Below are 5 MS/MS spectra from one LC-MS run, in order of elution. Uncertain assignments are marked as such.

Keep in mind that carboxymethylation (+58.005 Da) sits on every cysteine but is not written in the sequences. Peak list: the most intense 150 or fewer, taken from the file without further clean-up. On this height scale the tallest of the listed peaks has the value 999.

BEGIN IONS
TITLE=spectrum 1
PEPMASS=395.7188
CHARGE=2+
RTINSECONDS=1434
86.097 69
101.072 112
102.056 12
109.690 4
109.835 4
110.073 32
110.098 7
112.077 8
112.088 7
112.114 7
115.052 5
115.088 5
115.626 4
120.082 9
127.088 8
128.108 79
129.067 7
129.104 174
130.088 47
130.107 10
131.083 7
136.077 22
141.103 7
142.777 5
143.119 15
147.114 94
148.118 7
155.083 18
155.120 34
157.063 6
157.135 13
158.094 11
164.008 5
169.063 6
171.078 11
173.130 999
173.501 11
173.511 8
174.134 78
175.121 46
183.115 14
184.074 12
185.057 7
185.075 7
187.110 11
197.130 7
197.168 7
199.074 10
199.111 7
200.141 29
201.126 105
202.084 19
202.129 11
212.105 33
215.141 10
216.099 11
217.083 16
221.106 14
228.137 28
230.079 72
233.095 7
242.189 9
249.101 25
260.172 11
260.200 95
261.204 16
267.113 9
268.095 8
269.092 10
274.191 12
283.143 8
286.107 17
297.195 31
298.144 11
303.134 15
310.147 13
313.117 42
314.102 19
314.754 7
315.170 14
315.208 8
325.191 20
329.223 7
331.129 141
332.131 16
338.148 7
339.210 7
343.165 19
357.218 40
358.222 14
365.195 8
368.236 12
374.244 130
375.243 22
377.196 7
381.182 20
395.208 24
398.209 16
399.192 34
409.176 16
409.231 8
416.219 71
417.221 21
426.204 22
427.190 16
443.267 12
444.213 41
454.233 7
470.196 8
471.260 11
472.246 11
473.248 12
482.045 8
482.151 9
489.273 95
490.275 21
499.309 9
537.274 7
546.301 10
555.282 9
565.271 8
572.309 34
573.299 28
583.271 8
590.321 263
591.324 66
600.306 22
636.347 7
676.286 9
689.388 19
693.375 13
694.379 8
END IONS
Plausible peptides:
#1 TVTN(deam)NLK: 98%
Molecular formula: C33H59N9O13
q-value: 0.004
Peaks accounted for:
imm(L/I) 86.097
y1-18 129.104
y1-17 130.088
y1-18 13C 130.107
y1 147.114
y1 13C 148.118
a2 173.130
a2 13C 174.134
b2-18 183.115
int. TN(deam)-18 199.074
int. NL-28 200.141
b2 201.126
int. N(deam)N-28 202.084
b2 13C 202.129
int. TN(deam) 217.083
int. NL 228.137
int. N(deam)N 230.079
y2-18 242.189
y2 260.200
y2 13C 261.204
int. TN(deam)N-18 313.117
int. TN(deam)N 331.129
int. TN(deam)N 13C 332.131
int. N(deam)NL 343.165
y3-17 357.218
y3-17 13C 358.222
y3 374.244
b4-18 399.192
int. TN(deam)NL 444.213
y4-18 471.260
y4-17 472.246
y4 489.273
y4 13C 490.275
y5-18 572.309
y5-17 573.299
y5 590.321
y5 13C 591.324
y6 689.388

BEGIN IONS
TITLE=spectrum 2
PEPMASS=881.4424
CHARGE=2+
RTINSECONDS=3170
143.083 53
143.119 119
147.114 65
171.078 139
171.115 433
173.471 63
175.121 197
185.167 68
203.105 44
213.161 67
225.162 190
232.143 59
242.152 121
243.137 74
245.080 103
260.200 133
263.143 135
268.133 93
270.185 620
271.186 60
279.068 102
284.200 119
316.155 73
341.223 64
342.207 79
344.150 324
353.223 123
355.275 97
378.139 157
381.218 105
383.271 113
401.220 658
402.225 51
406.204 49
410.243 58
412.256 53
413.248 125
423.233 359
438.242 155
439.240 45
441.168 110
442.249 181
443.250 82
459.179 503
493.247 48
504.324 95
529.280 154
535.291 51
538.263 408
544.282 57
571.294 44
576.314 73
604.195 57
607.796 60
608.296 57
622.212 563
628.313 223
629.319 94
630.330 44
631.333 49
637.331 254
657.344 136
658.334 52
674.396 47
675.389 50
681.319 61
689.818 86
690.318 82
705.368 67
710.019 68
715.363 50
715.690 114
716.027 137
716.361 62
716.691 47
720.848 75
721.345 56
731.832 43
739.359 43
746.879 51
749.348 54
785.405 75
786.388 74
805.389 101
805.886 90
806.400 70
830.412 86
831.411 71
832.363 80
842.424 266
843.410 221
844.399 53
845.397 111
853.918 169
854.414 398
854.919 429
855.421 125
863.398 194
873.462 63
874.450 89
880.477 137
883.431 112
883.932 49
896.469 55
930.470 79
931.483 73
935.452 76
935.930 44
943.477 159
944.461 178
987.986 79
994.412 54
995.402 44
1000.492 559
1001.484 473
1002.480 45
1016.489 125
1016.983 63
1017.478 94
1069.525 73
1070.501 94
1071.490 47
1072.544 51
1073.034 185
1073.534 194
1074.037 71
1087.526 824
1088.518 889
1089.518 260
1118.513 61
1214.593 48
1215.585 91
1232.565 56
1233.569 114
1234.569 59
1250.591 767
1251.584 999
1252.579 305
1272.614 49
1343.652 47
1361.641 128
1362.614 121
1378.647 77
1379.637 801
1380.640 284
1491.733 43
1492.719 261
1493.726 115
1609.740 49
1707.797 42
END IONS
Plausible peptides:
#1 VAVLQ(deam)YSGTGQQQPER: 90%
Molecular formula: C75H120N22O27
Peaks accounted for:
a2 143.119
b2 171.115
y1 175.121
int. VL-28 185.167
int. VL 213.161
int. LQ(deam) 243.137
b3 270.185
b3 13C 271.186
int. AVL 284.200
int. VLQ(deam) 342.207
a4 355.275
b4 383.271
y3 401.220
y3 13C 402.225
int. LQ(deam)Y 406.204
int. AVLQ(deam) 413.248
y4 529.280
y5 657.344
y12-18^2 681.319
y6 785.405
y7 842.424
y8 943.477
y9 1000.492
y10-18 1069.525
y10-17 1070.501
y10 1087.526
y11-17 1233.569
y11-17 13C 1234.569
y11 1250.591
y11 13C 1251.584
y11 13C2 1252.579
y12-17 1362.614
y12 1379.637
y12 13C 1380.640
y13 1492.719
y13 13C 1493.726

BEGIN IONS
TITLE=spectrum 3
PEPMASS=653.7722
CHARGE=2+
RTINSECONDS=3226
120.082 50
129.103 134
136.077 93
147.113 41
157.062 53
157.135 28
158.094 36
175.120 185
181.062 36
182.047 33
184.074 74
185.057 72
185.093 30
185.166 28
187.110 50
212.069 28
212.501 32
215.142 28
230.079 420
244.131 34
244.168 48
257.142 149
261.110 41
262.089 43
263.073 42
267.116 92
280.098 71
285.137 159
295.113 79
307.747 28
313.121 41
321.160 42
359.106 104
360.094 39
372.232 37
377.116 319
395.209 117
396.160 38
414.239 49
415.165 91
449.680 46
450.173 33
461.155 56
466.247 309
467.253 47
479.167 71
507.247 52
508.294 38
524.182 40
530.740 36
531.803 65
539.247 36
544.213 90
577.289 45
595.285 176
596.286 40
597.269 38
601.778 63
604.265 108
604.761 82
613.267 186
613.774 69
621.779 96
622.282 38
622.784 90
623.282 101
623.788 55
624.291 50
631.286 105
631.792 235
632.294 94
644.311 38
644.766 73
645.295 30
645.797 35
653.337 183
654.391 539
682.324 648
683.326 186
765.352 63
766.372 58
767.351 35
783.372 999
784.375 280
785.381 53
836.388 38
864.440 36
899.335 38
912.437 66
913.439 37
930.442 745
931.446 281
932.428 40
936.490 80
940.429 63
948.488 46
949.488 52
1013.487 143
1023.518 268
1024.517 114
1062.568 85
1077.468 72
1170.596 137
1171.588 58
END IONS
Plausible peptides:
#1 N(deam)NM(ox)FTSEAGYR: 70%
#2 NN(deam)M(ox)FTSEAGYR: 30%
Peaks accounted for for the leading candidate:
imm(F) 120.082
imm(Y) 136.077
y1-17 158.094
y1 175.120
b2-18 212.069
b2 230.079
int. NM(ox) 262.089
int. M(ox)F 295.113
y2-17 321.160
b3-18 359.106
b3-17 360.094
b3 377.116
y3 395.209
int. M(ox)FT 396.160
y4 466.247
y4 13C 467.253
y9-64^2 507.247
b4 524.182
y9^2 539.247
y5 595.285
y5 13C 596.286
parent-64^2 621.779
parent-64^2 13C 622.282
parent-18^2 644.766
y6 682.324
y6 13C 683.326
y7-18 765.352
y7 783.372
y7 13C 784.375
y7 13C2 785.381
y8-18 912.437
y8-18 13C 913.439
y8 930.442
y8 13C 931.446
y9 1077.468

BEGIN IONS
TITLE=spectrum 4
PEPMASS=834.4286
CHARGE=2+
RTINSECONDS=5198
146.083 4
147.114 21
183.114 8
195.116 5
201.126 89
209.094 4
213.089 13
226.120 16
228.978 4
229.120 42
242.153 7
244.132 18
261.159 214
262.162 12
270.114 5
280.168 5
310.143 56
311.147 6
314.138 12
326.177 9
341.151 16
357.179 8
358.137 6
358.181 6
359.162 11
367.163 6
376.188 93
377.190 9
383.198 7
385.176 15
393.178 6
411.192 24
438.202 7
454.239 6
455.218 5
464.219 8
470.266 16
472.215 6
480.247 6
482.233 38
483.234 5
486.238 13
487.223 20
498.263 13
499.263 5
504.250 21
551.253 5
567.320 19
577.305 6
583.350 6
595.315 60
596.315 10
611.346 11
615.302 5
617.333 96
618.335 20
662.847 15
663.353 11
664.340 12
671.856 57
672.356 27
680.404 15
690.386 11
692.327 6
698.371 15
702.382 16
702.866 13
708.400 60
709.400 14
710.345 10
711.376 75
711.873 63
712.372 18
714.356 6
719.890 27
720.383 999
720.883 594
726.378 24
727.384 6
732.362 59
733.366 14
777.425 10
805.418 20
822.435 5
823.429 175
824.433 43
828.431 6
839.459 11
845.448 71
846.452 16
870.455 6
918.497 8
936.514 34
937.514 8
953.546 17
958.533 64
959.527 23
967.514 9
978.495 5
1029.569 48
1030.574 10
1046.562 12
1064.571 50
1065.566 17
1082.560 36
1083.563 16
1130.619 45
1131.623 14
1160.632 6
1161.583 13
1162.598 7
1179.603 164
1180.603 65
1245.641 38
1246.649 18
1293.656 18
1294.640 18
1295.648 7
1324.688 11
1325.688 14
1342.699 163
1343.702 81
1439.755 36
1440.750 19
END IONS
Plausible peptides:
#1 DLPPDTALLDLQN(deam)NK: 95%
Molecular formula: C72H118N18O27
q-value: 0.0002
Peaks accounted for:
y1 147.114
int. PP 195.116
a2 201.126
int. PD 213.089
b2 229.120
int. LQ 242.153
y2-17 244.132
y2 261.159
y2 13C 262.162
int. PPD 310.143
int. PPD 13C 311.147
int. PDT 314.138
b3 326.177
int. DLQ 357.179
int. QN(deam)N 358.137
y3-17 359.162
y3 376.188
y3 13C 377.190
int. PDTA 385.176
int. PPDT 411.192
int. LDLQ 470.266
int. PPDTA 482.233
int. PPDTA 13C 483.234
y4-18 486.238
y4-17 487.223
int. PDTAL 498.263
int. PDTAL 13C 499.263
y4 504.250
int. PPDTAL 595.315
int. PPDTAL 13C 596.315
int. PDTALL 611.346
y5 617.333
y5 13C 618.335
y12-18^2 662.847
y12-18^2 13C 663.353
y12^2 671.856
y12^2 13C 672.356
b7-18 692.327
b7 710.345
y13-18^2 711.376
y13-18^2 13C 711.873
y13-18^2 13C2 712.372
y6-18 714.356
y13^2 720.383
y13^2 13C 720.883
y6 732.362
y6 13C 733.366
b8-18 805.418
b8 823.429
b8 13C 824.433
y7 845.448
y7 13C 846.452
b9-18 918.497
b9 936.514
b9 13C 937.514
y8 958.533
y9 1029.569
y9 13C 1030.574
y10 1130.619
y10 13C 1131.623
y11 1245.641
y11 13C 1246.649
y12-18 1324.688
y12-18 13C 1325.688
y12 1342.699
y12 13C 1343.702
y13 1439.755
y13 13C 1440.750

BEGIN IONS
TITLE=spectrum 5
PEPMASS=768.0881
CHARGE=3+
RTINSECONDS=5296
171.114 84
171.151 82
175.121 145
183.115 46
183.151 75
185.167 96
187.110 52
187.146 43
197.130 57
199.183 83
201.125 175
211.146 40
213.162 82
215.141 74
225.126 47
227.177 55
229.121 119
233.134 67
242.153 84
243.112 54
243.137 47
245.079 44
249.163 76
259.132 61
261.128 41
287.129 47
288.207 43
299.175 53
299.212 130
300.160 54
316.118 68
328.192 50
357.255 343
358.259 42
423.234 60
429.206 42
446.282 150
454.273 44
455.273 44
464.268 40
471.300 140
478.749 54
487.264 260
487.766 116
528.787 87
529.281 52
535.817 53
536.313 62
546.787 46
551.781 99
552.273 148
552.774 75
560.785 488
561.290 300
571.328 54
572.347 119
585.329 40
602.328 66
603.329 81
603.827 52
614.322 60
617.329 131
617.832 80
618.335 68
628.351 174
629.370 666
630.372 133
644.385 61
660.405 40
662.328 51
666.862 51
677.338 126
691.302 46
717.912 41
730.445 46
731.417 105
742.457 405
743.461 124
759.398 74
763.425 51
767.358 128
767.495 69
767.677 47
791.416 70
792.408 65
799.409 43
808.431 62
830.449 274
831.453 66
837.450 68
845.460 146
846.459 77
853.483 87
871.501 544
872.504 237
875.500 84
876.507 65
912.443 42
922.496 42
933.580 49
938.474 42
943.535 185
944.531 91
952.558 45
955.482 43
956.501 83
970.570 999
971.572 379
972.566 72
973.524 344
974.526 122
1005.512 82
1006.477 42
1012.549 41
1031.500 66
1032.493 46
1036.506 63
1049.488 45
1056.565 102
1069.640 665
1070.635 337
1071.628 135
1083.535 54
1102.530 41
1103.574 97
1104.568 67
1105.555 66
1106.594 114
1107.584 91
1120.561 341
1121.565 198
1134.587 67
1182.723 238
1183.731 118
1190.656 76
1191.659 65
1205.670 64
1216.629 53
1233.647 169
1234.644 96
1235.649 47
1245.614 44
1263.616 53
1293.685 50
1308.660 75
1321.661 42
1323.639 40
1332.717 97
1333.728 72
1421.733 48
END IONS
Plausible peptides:
#1 KAVFN(deam)GLNQM(ox)IVVELGTNPLK: 95%
Molecular formula: C103H172N26O31S
Peaks accounted for:
int. AV 171.114
b2-17 183.115
int. PL-28 183.151
int. IV-28 185.167
int. VE-28 201.125
int. PL 211.146
int. IV 213.162
int. EL-28 215.141
int. EL-18 225.126
int. VE 229.121
int. M(ox)I-28 233.134
int. NQ 243.112
int. EL 243.137
int. M(ox)I 261.128
b3 299.212
int. ELG 300.160
int. VVE 328.192
y3 357.255
y3 13C 358.259
b8^2 423.234
b4 446.282
y4-17 454.273
y4 471.300
b9-17^2 478.749
b9^2 487.264
b9^2 13C 487.766
b10-18^2 551.781
b10-17^2 552.273
b10-17^2 13C 552.774
b10^2 560.785
b10^2 13C 561.290
y5 572.347
b11^2 617.329
b11^2 13C 617.832
b11^2 13C2 618.335
y6 629.370
y6 13C 630.372
b12^2 666.862
b7 731.417
y7 742.457
y7 13C 743.461
b8 845.460
b8 13C 846.459
y8-18 853.483
y8 871.501
y8 13C 872.504
y9-18 952.558
b9-17 956.501
y9 970.570
y9 13C 971.572
b9 973.524
b9 13C 974.526
b10-64 1056.565
y10 1069.640
y10 13C 1070.635
b10 1120.561
b10 13C 1121.565
y11 1182.723
y11 13C 1183.731
b11-17 1216.629
b11 1233.647
b11 13C 1234.644
b11 13C2 1235.649
b12 1332.717
b12 13C 1333.728

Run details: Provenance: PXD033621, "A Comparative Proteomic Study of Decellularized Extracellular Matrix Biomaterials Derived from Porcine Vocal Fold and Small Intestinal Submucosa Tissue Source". Biological source: Sus scrofa. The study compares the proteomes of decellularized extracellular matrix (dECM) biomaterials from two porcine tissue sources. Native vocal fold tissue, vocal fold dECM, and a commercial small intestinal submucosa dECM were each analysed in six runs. Digest: trypsin. Recorded on Orbitrap Fusion.